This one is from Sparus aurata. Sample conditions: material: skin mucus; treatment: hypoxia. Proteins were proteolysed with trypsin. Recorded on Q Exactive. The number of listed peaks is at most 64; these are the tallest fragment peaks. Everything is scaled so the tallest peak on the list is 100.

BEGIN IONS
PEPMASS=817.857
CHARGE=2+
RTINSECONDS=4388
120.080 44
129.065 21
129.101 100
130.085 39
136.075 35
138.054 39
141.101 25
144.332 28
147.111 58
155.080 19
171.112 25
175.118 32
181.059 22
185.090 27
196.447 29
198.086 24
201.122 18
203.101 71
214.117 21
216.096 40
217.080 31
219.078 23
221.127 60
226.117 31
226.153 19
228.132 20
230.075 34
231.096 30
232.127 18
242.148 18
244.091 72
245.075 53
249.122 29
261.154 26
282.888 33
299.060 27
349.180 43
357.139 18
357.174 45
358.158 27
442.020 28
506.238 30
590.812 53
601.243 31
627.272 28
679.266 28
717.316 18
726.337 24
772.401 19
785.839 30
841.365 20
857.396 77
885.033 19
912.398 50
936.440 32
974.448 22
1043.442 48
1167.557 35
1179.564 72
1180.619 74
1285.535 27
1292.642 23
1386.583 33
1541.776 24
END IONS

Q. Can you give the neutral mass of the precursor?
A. Multiplying (m/z − 1.00728) by 2 gives a neutral mass of 1633.699 Da.

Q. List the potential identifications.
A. TFTGGQMADVYDSSR
Probability correct: 99%
Competing matches: -

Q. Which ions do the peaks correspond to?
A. 120.080 imm. F | 136.075 imm. Y | 175.118 y1 | 198.086 internal TGG-18 | 216.096 internal TGG | 221.127 a2 | 249.122 b2 | 349.180 y3 | 627.272 y5 | 726.337 y6 | 841.365 y7 | 912.398 y8 | 1043.442 y9 | 1285.535 y12 | 1386.583 y13